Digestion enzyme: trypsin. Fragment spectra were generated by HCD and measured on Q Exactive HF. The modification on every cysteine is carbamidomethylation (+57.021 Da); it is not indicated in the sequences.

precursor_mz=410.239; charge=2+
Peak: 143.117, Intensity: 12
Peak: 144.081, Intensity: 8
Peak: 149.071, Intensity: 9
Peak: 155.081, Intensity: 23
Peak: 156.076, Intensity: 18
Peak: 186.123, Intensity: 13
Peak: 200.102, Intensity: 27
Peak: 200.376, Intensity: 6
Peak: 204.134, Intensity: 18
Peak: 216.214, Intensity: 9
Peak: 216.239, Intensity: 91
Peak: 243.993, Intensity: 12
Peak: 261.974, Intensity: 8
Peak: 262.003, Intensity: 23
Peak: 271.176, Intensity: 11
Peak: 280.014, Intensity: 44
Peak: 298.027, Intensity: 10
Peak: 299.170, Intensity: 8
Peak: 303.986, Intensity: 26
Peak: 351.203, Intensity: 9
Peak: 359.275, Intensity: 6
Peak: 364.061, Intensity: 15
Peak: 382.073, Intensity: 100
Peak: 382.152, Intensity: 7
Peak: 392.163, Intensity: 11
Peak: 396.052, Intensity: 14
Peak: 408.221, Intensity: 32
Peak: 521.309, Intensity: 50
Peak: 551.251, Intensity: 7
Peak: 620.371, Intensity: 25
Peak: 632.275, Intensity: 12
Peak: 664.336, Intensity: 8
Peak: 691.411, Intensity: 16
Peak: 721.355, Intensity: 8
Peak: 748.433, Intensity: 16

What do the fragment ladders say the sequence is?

Neutral precursor mass: 818.463 Da, from m/z 410.239 at charge 2+.

From the C-terminus, the y series, with water plus one proton (19.018) as its origin:
y2 204.134: +185.116 = maybe G + K; order not shown
y3 351.203: +147.069 = F
y4 408.221: +57.018 = G
y5 521.309: +113.088 = L/I
y6 620.371: +99.062 = V
y7 691.411: +71.040 = A
y8 748.433: +57.022 = G
From: last y ion; to: whole peptide (MH+); difference: 71.04 = A

b series, N-terminal end first, starting from the mass of a proton (1.007):
b? 200.102: +199.095 = maybe A + Q; order not shown
b? 299.170: +99.068 = V

Combined: AGAVLGF(185.116 Da). These steps give only the mass of each gap. Mass does not tell L from I, so L stands for either.

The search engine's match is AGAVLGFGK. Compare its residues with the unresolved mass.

The gap of 185.116 is GK, calculated 185.116.
The whole peptide comes to 818.465 Da, against 818.463 measured.

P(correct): 99%
Ion assignments:
ion	m/z
y2	204.13
y3	351.20
y4	408.22
y5	521.31
y6	620.37
y7	691.41
y8	748.43
b3	200.10
b4	299.17
y2-H2O	186.12
a4	271.18